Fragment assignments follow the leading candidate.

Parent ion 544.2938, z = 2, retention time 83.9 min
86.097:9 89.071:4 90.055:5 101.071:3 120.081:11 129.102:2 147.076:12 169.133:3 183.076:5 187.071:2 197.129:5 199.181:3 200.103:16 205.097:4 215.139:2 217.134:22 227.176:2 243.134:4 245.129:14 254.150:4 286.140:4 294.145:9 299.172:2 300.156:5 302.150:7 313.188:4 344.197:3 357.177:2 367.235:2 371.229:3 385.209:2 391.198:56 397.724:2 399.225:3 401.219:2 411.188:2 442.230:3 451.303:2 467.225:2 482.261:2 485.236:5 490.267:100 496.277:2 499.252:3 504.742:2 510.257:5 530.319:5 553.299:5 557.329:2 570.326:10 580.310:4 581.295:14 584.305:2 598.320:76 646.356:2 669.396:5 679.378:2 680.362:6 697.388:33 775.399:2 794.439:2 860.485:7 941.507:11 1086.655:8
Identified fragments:
90.055,y1
147.076,y2
294.145,y3
391.198,y4
490.267,y5
646.356,y7
775.399,y8
200.103,b2
313.188,b3
442.230,b4
499.252,b5
598.320,b6
697.388,b7
794.439,b8
941.507,b9
183.076,b2-NH3
580.310,b6-H2O
581.295,b6-NH3
679.378,b7-H2O
680.362,b7-NH3
570.326,a6
669.396,a7
169.133,internal VP-CO
187.071,internal EG
197.129,internal VP
205.097,internal FG
215.139,internal IE-CO
217.134,internal PF-CO
243.134,internal IE
245.129,internal PF
286.140,internal EGV
300.156,internal IEG
302.150,internal PFG
344.197,internal VPF
385.209,internal EGVV
399.225,internal IEGV
401.219,internal VPFG
86.097,imm. L/I
101.071,imm. Q
120.081,imm. F
Putative peptide: AQIEGVVPFGA, probability 0.99
Explained intensity: 86%; Bond coverage: 9 of 10; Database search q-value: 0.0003; Neutral mass: 1086.573 Da; Order not fixed by the main ion series: A1-Q2

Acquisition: This sample is of Homo sapiens origin. Experimental condition: run type: fraction series; strain: SK-N-MC expressing HLA-A*02:01; material: cells; health: Ewing sarcoma; treatment: untreated; extract: HLA class I peptides (bb7.2 immunoprecipitation); fraction: 3. The peptides under study were measured in the absence of a protease digestion step. The mass spectrometer used for acquisition was Orbitrap Fusion.